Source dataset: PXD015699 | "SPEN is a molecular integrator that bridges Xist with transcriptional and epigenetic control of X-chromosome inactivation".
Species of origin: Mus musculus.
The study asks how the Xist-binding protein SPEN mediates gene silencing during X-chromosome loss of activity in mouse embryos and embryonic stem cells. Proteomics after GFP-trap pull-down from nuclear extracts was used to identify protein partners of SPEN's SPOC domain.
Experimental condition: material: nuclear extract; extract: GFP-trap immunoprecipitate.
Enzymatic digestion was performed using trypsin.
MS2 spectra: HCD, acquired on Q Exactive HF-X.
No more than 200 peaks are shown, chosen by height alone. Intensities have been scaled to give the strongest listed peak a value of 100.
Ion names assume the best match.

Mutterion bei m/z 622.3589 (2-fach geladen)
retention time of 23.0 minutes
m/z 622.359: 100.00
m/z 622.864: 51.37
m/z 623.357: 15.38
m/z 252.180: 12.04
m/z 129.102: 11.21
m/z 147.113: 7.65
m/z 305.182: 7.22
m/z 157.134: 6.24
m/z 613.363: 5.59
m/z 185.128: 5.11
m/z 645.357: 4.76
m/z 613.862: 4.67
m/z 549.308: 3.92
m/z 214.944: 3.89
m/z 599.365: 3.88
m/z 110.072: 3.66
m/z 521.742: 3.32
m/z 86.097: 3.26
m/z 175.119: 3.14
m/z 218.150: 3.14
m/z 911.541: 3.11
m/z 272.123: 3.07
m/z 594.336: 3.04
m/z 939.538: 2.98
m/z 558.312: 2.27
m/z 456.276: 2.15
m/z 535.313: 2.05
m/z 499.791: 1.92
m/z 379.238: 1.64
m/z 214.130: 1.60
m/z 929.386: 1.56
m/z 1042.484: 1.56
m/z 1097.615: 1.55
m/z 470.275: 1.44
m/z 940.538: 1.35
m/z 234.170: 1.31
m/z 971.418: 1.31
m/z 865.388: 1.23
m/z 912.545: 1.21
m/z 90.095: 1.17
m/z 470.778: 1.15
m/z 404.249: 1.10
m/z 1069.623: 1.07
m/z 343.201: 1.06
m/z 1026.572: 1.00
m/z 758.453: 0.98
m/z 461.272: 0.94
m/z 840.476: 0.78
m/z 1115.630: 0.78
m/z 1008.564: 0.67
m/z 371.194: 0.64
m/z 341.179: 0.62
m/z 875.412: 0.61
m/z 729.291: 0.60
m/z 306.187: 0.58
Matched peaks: y1 +K at 147.113; y2 +A at 218.150; y3 +S at 305.182; y4 +V at 404.249; y5 +G at 461.272; y7 +PS at 645.357; y8 +L at 758.453; b2 +GR at 214.130; b6 at 599.365; b9 +PSG at 840.476; b10 +V at 939.538; b10²⁺ at 470.275; b11 +S at 1026.572; b12 +A at 1097.615; b12²⁺ at 549.308; y1-H2O at 129.102; b11-H2O at 1008.564; a10 at 911.541; prec-H2O²⁺ at 613.363; prec²⁺ at 622.359; immonium L/I at 86.097; y3 iso1 at 306.187; b10²⁺ iso1 at 470.778; prec-H2O²⁺ iso1 at 613.862; prec²⁺ iso1 at 622.864; a10 iso1 at 912.545; b10 iso1 at 940.538
Assignment: GRSGKLPSGVSAK
Confidence: 99%
Modified residues: none
Chemical formula: C52H94N18O17
Theoretical neutral mass: 1242.7044 Da
Precursor error: -1.0 ppm
Matched intensity: 73%
Bonds covered: 8 of 12
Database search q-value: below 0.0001
Organism: Mus musculus